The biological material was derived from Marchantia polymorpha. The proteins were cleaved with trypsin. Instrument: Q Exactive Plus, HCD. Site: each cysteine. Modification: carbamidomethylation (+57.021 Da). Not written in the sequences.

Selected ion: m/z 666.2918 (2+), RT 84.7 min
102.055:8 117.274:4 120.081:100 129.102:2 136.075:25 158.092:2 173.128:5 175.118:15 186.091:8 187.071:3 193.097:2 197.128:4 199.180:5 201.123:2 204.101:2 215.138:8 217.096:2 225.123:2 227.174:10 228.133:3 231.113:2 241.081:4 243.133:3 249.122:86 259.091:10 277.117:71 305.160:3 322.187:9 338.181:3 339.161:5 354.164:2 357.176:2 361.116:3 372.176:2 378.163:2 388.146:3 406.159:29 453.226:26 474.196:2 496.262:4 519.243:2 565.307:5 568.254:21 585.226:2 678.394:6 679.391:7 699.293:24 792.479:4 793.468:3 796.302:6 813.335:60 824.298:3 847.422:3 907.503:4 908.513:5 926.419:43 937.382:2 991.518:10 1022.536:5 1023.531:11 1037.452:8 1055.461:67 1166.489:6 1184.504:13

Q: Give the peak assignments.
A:
imm E: 102.055
imm F: 120.081
y1-NH3: 158.092
y1: 175.118
int EL-CO: 215.138
int EL-H2O: 225.123
int LN: 228.133
int EE-H2O: 241.081
int EL: 243.133
a2: 249.122
int EE: 259.091
b2: 277.117
y2-NH3: 305.160
y2: 322.187
int EEL-H2O: 354.164
int ELN: 357.176
int NMD: 361.116
int EEL: 372.176
a3: 378.163
b3-H2O: 388.146
b3: 406.159
y3: 453.226
b4: 519.243
y4: 568.254
y5: 699.293
y6-NH3: 796.302
y6: 813.335
y7: 926.419
y8-H2O: 1037.452
y8: 1055.461
y9-H2O: 1166.489
y9: 1184.504

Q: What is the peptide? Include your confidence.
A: FEELNMDMFR
Estimated confidence: 0.99

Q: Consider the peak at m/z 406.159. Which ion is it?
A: m/z 406.159 is assigned as b3, that is, the first 3 residues (FEE), charge 1+.

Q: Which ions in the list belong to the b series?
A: b2, b3 and b4.